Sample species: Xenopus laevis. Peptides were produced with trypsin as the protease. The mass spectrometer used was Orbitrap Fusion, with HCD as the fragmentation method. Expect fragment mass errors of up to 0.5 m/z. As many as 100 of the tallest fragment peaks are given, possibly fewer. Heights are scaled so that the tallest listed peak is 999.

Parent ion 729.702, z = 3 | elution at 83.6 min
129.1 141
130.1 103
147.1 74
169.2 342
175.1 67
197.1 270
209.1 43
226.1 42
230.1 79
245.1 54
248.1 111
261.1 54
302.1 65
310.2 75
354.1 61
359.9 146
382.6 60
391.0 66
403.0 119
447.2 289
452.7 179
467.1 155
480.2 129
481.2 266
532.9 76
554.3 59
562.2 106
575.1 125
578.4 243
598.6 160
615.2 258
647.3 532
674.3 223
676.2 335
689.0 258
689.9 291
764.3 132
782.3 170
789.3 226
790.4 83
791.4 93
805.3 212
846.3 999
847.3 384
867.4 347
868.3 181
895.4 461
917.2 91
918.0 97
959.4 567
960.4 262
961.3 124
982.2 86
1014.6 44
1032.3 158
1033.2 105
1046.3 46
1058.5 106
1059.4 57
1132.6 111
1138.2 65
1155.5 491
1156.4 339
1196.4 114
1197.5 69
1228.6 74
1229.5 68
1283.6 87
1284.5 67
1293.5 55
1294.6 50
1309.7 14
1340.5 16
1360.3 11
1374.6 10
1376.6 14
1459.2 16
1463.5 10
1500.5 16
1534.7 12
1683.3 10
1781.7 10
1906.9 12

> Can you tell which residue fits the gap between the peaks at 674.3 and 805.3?
The gap equals 131.0 and corresponds to methionine (M), which has a residue mass of 131.0.

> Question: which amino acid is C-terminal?
Arginine (R).

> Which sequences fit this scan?
IM(+15.99)DQAVMVGAPVIGLNDSGGAR, confident

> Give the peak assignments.
y1: 175.1
y5: 447.2
y6: 562.2
y7: 676.2
y8: 789.3
y9: 846.3
y10: 959.4
y10++: 480.2
y11: 1058.5
y12: 1155.5
y12++: 578.4
y14: 1283.6
b2: 261.1
b5: 575.1
b6: 674.3
b7: 805.3
b8++: 452.7
b9++: 481.2
b10: 1032.3
b12: 1228.6
b12++: 615.2
y8 isotope: 790.4
y9 isotope: 847.3
y10 isotope: 960.4
b10 isotope: 1033.2
y11 isotope: 1059.4
y12 isotope: 1156.4
b12 isotope: 1229.5
y14 isotope: 1284.5

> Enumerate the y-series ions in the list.
y1, y5, y6, y7, y8, y9, y10, y11, y12 and y14.

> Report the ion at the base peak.
Identity of m/z 846.3: y9 - the last 9 residues (GLNDSGGAR), charge 1+.

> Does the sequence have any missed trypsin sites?
Zero.

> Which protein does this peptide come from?
Propionyl-CoA carboxylase beta chain, mitochondrial (pccb.L, Q6P7H8), residues 146 to 167 (not unique: other genes encoding it, 2).